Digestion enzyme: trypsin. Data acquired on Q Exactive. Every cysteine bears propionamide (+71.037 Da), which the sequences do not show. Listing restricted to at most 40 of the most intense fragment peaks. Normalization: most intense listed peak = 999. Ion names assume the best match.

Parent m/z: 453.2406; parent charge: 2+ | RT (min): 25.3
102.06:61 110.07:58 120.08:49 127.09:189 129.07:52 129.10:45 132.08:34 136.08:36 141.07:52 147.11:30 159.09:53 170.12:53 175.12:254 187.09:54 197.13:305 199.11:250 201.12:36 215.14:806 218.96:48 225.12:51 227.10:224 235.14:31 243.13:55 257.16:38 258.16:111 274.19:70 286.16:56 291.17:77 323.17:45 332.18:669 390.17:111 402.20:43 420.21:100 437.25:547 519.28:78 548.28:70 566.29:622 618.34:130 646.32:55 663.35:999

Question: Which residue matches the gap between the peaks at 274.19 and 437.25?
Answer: The gap comes to 163.06. The residue that fits is tyrosine (Y), residue mass 163.06.

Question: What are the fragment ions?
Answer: 175.12 is y1; 274.19 is y2; 437.25 is y3; 566.29 is y4; 663.35 is y5; 332.18 is y5(2+); 243.13 is b2; 257.16 is y2-NH3; 548.28 is y4-H2O; 646.32 is y5-NH3; 323.17 is y5-H2O(2+); 225.12 is b2-H2O; 102.06 is a1; 215.14 is a2; 199.11 is int. PE-CO; 227.10 is int. PE; 390.17 is int. PEY; 136.08 is immonium Y

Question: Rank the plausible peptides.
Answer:
#1 ELPEYVR [0.98]
Probably mixed in: VWVVEGSK/2 at m/z 452.25, with 147.11 is y1; 286.16 is b2; 291.17 is y3; 420.21 is y4; 519.28 is y5; 618.34 is y6